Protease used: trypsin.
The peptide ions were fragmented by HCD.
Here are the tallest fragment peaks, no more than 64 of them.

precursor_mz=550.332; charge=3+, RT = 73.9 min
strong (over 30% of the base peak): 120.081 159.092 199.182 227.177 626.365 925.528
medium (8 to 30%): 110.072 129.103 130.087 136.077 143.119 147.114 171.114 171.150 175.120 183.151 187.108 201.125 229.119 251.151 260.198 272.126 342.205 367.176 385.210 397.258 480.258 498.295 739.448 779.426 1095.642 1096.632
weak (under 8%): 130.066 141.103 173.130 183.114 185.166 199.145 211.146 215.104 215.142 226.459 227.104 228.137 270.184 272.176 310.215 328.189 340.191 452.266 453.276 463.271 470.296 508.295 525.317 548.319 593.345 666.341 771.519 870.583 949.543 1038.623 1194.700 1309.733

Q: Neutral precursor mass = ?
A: With 1.00728 as the proton mass, (m/z − 1.00728) × 3 = 1647.974 Da.

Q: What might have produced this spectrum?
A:
1) LLLDVGLWLTQHIK (confidence 0.99)

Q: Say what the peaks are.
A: 110.072 [imm. H], 129.103 [y1-H2O], 130.087 [y1-NH3], 143.119 [GL-CO internal], 147.114 [y1], 159.092 [imm. W], 171.114 [GL internal], 187.108 [DV-CO internal], 199.182 [a2], 201.125 [LD-CO internal], 215.104 [DV internal], 215.142 [LT internal], 227.177 [b2], 229.119 [LD internal], 251.151 [HI internal], 260.198 [y2], 270.184 [VGL internal], 272.126 [DVG internal], 328.189 [LDV internal], 342.205 [LLD internal], 367.176 [TQH internal], 385.210 [LDVG internal], 397.258 [y3], 463.271 [y7²⁺], 480.258 [LTQH internal], 508.295 [y4-NH3], 525.317 [y4], 548.319 [y9²⁺], 626.365 [y5], 739.448 [y6], 925.528 [y7], 1038.623 [y8], 1095.642 [y9], 1194.700 [y10], 1309.733 [y11]

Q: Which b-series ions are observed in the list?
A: b2.

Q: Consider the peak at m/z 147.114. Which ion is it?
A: Peak m/z 147.114 -> y1: the last residue (K), charge 1+.